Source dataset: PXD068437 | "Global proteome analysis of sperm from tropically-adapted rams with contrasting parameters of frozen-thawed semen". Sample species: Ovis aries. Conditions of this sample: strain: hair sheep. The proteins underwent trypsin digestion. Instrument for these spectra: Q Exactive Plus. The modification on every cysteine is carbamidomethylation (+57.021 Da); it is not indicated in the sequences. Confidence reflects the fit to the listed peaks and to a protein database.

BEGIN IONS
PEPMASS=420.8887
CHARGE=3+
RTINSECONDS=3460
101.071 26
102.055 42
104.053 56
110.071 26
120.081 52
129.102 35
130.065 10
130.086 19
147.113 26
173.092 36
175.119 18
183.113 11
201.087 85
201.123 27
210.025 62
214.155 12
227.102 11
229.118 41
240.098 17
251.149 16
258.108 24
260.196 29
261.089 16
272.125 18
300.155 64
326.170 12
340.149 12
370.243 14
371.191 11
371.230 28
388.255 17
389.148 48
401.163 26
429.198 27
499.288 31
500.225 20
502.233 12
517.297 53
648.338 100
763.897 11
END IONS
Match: AEVEAIMEQLK
Estimated probability: 0.99
PTMs: none | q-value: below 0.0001 | Source protein: Outer dense fiber of sperm tails 2 (ODF2, A0AC11E7G9) | Residues: 462-472 | Organism: Ovis aries | Neutral mass: 1259.644 Da
Identified fragments:
101.071,immonium Q
102.055,immonium E
104.053,immonium M
129.102,y1-H2O
130.086,y1-NH3
147.113,y1
173.092,a2
201.087,b2
201.123,int. EV-CO
229.118,int. EV
240.098,int. EQ-H2O
258.108,int. EQ
260.196,y2
261.089,int. ME
300.155,b3
370.243,y3-H2O
371.191,int. EQL
371.230,y3-NH3
388.255,y3
389.148,int. MEQ
429.198,b4
499.288,y4-H2O
502.233,int. IMEQ
517.297,y4
648.338,y5